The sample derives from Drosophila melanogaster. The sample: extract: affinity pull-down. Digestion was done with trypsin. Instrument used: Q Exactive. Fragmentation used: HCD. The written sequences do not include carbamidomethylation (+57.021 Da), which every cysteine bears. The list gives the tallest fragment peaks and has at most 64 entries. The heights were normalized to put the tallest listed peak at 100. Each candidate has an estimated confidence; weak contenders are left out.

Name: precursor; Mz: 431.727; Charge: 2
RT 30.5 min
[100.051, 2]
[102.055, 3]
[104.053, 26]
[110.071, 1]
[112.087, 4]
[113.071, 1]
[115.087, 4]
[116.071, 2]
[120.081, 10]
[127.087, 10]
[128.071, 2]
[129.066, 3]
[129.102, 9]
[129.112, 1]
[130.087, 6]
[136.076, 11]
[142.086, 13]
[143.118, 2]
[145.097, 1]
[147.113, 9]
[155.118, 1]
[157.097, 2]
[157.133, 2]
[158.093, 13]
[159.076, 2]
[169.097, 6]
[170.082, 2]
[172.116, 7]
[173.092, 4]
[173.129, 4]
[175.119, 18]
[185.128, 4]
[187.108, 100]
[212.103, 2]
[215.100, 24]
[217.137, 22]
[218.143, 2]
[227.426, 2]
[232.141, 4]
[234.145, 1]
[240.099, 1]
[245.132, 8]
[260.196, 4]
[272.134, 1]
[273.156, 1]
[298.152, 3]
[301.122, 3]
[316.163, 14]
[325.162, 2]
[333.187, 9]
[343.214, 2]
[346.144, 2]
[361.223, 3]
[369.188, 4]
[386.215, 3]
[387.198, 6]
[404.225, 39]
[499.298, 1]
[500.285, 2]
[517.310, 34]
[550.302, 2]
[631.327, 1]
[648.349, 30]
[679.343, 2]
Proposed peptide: DVMLATGR [99%]
Mods: none
Elemental formula: C35H63N11O12S
Monoisotopic mass: 861.4378 Da
Matched intensity: 72%
Cleavages seen: 6 of 7
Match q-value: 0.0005
Neutral mass: 861.439 Da
Stretches of unproven order: D1-V2
Peak labels: Imm-M at 104.053, Imm-R-NH3 at 112.087, Imm-R at 129.112, AT-CO internal at 145.097, LA-CO internal at 157.133, y1-NH3 at 158.093, TG internal at 159.076, AT internal at 173.092, y1 at 175.119, LA internal at 185.128, a2 at 187.108, b2 at 215.100, ML-CO internal at 217.137, y2 at 232.141, ML internal at 245.132, y3-NH3 at 316.163, y3 at 333.187, b3 at 346.144, y4-H2O at 386.215, y4-NH3 at 387.198, y4 at 404.225, y5-H2O at 499.298, y5-NH3 at 500.285, y5 at 517.310, y6-NH3 at 631.327, y6 at 648.349